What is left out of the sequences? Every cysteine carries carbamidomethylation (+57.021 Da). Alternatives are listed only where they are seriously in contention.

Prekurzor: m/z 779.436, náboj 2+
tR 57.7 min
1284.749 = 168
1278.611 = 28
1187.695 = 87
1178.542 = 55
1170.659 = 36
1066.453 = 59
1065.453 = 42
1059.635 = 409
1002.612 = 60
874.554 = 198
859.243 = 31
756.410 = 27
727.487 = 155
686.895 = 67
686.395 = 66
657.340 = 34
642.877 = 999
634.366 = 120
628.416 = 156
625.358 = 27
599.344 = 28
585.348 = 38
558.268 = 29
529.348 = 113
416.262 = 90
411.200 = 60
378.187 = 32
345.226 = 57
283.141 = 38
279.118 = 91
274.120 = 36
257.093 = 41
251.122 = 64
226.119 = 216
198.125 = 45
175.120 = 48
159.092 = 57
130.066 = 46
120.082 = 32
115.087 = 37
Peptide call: WSPQGQFVVLAGLR
Confidence in the match: 0.99
Mods: none
Chemical formula: C73H112N20O18
Calculated mass: 1556.8463 Da
Intensity explained: 84%
Source protein: Eukaryotic translation initiation factor 3 subunit B (EIF3B, P55884)
Protein positions: 616-629
Precursor neutral mass: 1556.857 Da
Residues the ladder does not order: G12-L13
Peak labels: 120.08 -> immonium F, 159.09 -> immonium W, 175.12 -> y1, 198.13 -> internal PQ-CO, 226.12 -> internal PQ, 274.12 -> b2, 283.14 -> internal PQG, 345.23 -> y3, 411.20 -> internal PQGQ, 416.26 -> y4, 529.35 -> y5, 558.27 -> internal PQGQF, 628.42 -> y6, 634.37 -> y12-NH3²⁺, 642.88 -> y12²⁺, 657.34 -> internal PQGQFV, 686.40 -> y13²⁺, 686.90 -> y13²⁺+i, 727.49 -> y7, 874.55 -> y8, 1002.61 -> y9, 1059.64 -> y10, 1170.66 -> y11-NH3, 1187.70 -> y11, 1284.75 -> y12

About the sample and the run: The material is from Homo sapiens. The experiment used HCD for fragmentation.